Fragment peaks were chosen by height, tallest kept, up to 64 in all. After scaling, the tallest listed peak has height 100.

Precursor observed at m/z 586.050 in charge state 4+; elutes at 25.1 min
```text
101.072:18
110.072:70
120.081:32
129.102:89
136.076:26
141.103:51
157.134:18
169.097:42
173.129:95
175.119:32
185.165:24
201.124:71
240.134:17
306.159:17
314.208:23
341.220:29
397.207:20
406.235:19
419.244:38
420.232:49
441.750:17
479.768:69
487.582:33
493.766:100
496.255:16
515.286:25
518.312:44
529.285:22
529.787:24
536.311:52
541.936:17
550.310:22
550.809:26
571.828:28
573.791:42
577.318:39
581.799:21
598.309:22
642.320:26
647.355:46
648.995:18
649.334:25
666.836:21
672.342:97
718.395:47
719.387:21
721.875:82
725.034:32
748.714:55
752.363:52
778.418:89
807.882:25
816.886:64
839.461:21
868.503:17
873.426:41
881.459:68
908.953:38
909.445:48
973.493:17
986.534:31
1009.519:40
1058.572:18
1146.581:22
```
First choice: PAVEKAIEGYHHQYAEVIMR (99%)
PTMs: none; Intensity explained: 47%; Organism: Methanococcus maripaludis; Residues whose order the peaks leave open: V3-E4, G9-Y10
Ion assignments:
```text
101.072:18 <imm(Q)>
110.072:70 <imm(H)>
120.081:32 <unknown>
129.102:89 <unknown>
136.076:26 <imm(Y)>
141.103:51 <a2>
157.134:18 <unknown>
169.097:42 <b2>
173.129:95 <unknown>
175.119:32 <y1>
185.165:24 <unknown>
201.124:71 <unknown>
240.134:17 <unknown>
306.159:17 <y2>
314.208:23 <unknown>
341.220:29 <unknown>
397.207:20 <b4>
406.235:19 <unknown>
419.244:38 <y3>
420.232:49 <unknown>
441.750:17 <unknown>
479.768:69 <unknown>
487.582:33 <b13+++>
493.766:100 <unknown>
496.255:16 <y8-H2O++>
515.286:25 <unknown>
518.312:44 <y4>
529.285:22 <unknown>
529.787:24 <b10++>
536.311:52 <unknown>
541.936:17 <b14+++>
550.310:22 <unknown>
550.809:26 <unknown>
571.828:28 <unknown>
573.791:42 <y9++>
577.318:39 <unknown>
581.799:21 <p-NH3++++>
598.309:22 <b11++>
642.320:26 <y10++>
647.355:46 <y5>
648.995:18 <y16+++>
649.334:25 <y16+++ 13C>
666.836:21 <b12++>
672.342:97 <unknown>
718.395:47 <y6>
719.387:21 <unknown>
721.875:82 <unknown>
725.034:32 <y18+++>
748.714:55 <y19+++>
752.363:52 <y12++>
778.418:89 <unknown>
807.882:25 <y13-H2O++>
816.886:64 <y13++>
839.461:21 <unknown>
868.503:17 <unknown>
873.426:41 <y14++>
881.459:68 <y7>
908.953:38 <y15++>
909.445:48 <unknown>
973.493:17 <unknown>
986.534:31 <unknown>
1009.519:40 <y8>
1058.572:18 <unknown>
1146.581:22 <y9>
```

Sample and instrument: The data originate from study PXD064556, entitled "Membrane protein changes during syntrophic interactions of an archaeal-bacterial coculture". The study covers Nitratidesulfovibrio vulgaris str. Hildenborough and Methanococcus maripaludis S2. Conditions of this sample: treatment: monoculture; material: whole cells; medium: CCMA medium, anaerobic, 37 °C; time: stationary phase. The enzyme used for digestion was trypsin. Precursors were fragmented using HCD; instrument: Orbitrap Exploris 480.